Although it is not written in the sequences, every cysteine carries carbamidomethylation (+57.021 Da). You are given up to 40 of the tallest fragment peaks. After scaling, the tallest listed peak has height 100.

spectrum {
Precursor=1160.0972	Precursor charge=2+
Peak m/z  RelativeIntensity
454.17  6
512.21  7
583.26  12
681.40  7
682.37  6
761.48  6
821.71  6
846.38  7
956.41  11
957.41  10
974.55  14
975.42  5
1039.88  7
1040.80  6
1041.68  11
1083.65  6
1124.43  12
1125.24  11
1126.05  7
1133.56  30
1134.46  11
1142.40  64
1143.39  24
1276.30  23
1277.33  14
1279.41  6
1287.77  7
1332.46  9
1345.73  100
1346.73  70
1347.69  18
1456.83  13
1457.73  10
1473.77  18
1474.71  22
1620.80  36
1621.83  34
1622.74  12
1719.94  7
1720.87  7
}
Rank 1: QVSVDAVFQPNEMIDTIAITK [0.90]
Modifications: none; Chemical formula: C102H167N25O34S; Theoretical neutral mass: 2318.1828 Da; Precursor error: -1.3 ppm; Intensity explained: 53%; Neutral mass: 2318.180 Da
Fragment matches: 1345.73 (y12), 1346.73 (y12 iso1), 1620.80 (y14), 1621.83 (y14 iso1), 1473.77 (y13), 974.55 (b9), 1456.83 (y13-NH3), 583.26 (b6-NH3), 956.41 (b9-H2O), 1457.73 (y13-NH3 iso1), 512.21 (b5-NH3), 1720.87 (y15 iso1), 846.38 (b8), 681.40 (b7-H2O), 1719.94 (y15), 761.48 (y7), 975.42 (b9 iso1)

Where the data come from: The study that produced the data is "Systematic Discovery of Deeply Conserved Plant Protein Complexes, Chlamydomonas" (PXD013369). The sample under study is from Chlamydomonas reinhardtii. Native lysis (liquid N2 grinding, freeze-thaw, NP40 buffer, sonication) or CelLytic PN nuclear extraction; SEC (BioSep-SEC-s4000) or mixed-bed ion exchange (PolyWAX-PolyWAX-PolyCAT); trypsin digestion (SP3 or in solution); C18 desalting; 75 min topspeed CID LC-MS/MS on Orbitrap Fusion or Fusion Lumos. Sample details: run type: fraction series; strain: UTEX 2337 (cell wall-less); material: whole cells; extract: nuclear extract (CelLytic PN kit); method: size exclusion fractionation (BioSep-SEC-s4000), Orbitrap Fusion; fraction: 14. Peptides were generated by digestion with trypsin. Fragment masses are of low resolution, good to about 0.5 m/z.